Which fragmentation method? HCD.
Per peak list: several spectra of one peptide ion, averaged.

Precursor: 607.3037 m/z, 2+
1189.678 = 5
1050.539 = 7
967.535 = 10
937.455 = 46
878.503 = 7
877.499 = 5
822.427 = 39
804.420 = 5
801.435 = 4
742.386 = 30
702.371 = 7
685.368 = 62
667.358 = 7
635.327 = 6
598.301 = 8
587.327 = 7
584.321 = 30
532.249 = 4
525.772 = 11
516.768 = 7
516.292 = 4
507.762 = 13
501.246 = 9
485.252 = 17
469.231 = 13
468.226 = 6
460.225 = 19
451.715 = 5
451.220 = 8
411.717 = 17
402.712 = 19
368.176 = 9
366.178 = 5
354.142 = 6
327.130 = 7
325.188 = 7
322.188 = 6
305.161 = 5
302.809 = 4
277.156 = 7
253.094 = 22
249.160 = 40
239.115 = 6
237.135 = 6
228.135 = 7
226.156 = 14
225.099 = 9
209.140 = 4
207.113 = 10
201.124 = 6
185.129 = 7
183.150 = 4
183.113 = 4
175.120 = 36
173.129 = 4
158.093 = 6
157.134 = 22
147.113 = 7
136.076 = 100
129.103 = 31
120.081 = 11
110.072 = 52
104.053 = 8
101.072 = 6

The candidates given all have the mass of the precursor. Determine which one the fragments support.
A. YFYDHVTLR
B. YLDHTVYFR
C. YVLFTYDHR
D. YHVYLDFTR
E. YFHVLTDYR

B

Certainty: almost certain, 99%
Ions assigned:
mz,ion
110.072,immonium H
120.081,immonium F
136.076,immonium Y
158.093,y1-17
173.129,internal-TV-28
175.120,y1
183.113,internal-TV-18
201.124,internal-TV
225.099,internal-DH-28
239.115,internal-HT
249.160,a2
253.094,internal-DH
277.156,b2
305.161,y2-17
322.188,y2
354.142,internal-DHT
366.178,internal-LDH
402.712,y6-18^2
411.717,y6^2
460.225,y7-18^2
468.226,y3-17
469.231,y7^2
485.252,y3
501.246,internal-HTVY
516.768,y8-18^2
525.772,y8^2
584.321,y4
598.301,p-18^2
667.358,y5-18
685.368,y5
804.420,y6-18
822.427,y6
937.455,y7
1050.539,y8